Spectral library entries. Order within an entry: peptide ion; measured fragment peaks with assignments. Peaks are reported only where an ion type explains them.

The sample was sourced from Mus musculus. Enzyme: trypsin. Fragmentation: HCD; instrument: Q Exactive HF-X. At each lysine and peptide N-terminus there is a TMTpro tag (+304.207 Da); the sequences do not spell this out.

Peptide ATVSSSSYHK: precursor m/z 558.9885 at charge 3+
<peaks>
1099.5789  12 (y_7)
1087.5706  9 (b_8)
1069.5616  10 (b_8-18)
1059.5764  8 (a_8)
924.5058  23 (b_7)
906.4938  23 (b_7-18)
896.5111  8 (a_7)
837.4713  11 (b_6)
819.4616  11 (b_6-18)
750.4453  11 (b_5)
732.4272  10 (b_5-18)
663.4062  20 (b_4)
645.3956  10 (b_4-18)
588.3850  50 (y_2)
576.3738  34 (b_3)
477.3043  31 (b_2)
451.3245  90 (y_1)
376.2556  17 (b_1)
305.2176  25 (intact tag)
294.6962  67 (y_2(2+))
136.0772  59 (Y immonium)
110.0728  100 (H immonium)
</peaks>
Reliability: confident

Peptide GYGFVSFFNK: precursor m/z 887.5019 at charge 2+
<peaks>
946.5380  17 (y_5)
828.4611  28 (b_5)
729.3922  54 (b_4)
712.4337  24 (y_3)
701.3977  25 (a_4)
582.3251  22 (b_3)
565.3667  18 (y_2)
525.3022  24 (b_2)
451.3218  67 (y_1)
362.2370  14 (b_1)
305.2144  70 (intact tag)
136.0760  57 (Y immonium)
120.0812  100 (F immonium)
</peaks>
Reliability: confident

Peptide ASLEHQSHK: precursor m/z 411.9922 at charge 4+
<peaks>
705.4170  11 (b_4)
675.4172  11 (y_3)
588.3851  8 (y_2)
576.3735  11 (b_3)
548.3792  6 (a_3)
526.2875  6 (y_6-18(2+))
470.7731  12 (y_5(2+))
463.2886  35 (b_2)
451.3247  26 (y_1)
445.2793  9 (b_2-18)
395.1700  8 (int(EHQ))
393.7292  7 (y_4-17(2+))
377.1597  6 (int(EHQ-18))
376.2553  20 (b_1)
305.2172  12 (intact tag)
294.6957  7 (y_2(2+))
267.1106  9 (int(EH))
266.1264  18 (int(HQ))
249.0998  24 (int(EH-18))
110.0723  100 (H immonium)
</peaks>
Reliability: confident

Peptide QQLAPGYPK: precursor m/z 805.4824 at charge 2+
<peaks>
1062.5928  14 (b_7)
1034.5975  8 (a_7)
936.5491  13 (y_6)
899.5289  7 (b_6)
865.5118  82 (y_5)
768.4590  8 (y_4)
745.4542  69 (b_4)
717.4604  7 (a_4)
711.4371  8 (y_3)
674.4170  52 (b_3)
646.4224  16 (a_3)
561.3328  40 (b_2)
548.3740  100 (y_2)
533.3381  6 (a_2)
451.3209  15 (y_1)
433.2738  41 (b_1)
405.2784  8 (a_1)
305.2144  21 (intact tag)
136.0759  12 (Y immonium)
</peaks>
Reliability: confident